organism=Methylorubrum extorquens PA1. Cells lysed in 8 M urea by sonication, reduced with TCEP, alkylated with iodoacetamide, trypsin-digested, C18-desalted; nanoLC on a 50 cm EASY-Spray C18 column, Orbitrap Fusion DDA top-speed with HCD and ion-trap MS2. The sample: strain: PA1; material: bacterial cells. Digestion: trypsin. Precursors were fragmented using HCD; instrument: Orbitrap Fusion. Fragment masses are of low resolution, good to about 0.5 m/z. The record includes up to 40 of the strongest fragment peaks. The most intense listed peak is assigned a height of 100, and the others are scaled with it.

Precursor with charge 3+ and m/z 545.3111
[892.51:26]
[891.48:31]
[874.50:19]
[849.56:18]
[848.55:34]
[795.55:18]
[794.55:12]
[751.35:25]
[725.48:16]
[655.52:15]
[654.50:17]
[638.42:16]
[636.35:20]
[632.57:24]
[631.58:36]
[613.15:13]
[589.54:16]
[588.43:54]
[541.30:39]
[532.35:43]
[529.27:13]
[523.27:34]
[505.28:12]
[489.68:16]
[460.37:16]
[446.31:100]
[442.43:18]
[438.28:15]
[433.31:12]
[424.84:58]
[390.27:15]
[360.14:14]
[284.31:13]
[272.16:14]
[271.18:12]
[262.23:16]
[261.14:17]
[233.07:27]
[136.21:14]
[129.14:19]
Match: VGSTLTIAPYVVK[+43.0058]DK (confidence 85%)
Modified residues: carbamylation on K13
Chemical formula: C74H124N18O23
Calculated monoisotopic mass: 1632.9087 Da
Error: +1.7 ppm
Explained intensity: 34%
Cleavages seen: 5 of 14
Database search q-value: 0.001
Order taken from the database: V1-A8, K13-K15
Ions assigned: 433.31 = y3, 532.35 = y4, 631.58 = y5, 794.55 = y6, 891.48 = y7, 446.31 = y7++, 541.30 = b6-H2O, 725.48 = b8-H2O, 129.14 = a2 or y1-H2O, 136.21 = immonium Y